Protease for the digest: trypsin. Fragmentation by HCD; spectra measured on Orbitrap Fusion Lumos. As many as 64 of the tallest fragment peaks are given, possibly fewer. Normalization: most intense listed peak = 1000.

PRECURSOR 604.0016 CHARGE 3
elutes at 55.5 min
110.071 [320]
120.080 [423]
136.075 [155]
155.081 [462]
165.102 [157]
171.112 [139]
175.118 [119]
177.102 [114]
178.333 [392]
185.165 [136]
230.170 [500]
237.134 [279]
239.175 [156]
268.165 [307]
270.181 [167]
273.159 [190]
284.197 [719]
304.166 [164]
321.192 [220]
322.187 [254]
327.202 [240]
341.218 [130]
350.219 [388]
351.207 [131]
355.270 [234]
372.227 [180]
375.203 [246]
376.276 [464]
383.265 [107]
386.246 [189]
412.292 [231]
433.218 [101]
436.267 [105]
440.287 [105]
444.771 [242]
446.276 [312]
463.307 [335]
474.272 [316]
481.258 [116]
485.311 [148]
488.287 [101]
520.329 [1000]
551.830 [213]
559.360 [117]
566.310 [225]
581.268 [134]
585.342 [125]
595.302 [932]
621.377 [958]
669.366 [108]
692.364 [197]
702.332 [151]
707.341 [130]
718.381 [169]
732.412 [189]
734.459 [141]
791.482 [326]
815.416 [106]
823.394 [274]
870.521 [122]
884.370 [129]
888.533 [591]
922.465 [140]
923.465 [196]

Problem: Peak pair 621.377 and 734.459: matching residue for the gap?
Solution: With a residue mass of 113.084, leucine or isoleucine (L/I) matches the gap of 113.082.

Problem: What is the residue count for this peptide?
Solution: It has 15 residues.

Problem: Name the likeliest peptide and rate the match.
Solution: VHLMNPMVPGLTGSK(+229.16)
Posterior probability: 0.99
Lower-ranked matches: none

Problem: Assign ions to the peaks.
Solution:
520.33 y3
621.38 y4
595.30 b5
888.53 y7
230.17 cleaved tag
376.28 y1
155.08 PG internal
350.22 b3
463.31 y2
791.48 y6
110.07 imm(H)
268.17 PGL internal
237.13 b2
823.39 b7
444.77 y7++
734.46 y5
922.47 b8
171.11 GL internal
870.52 y7-H2O
481.26 b4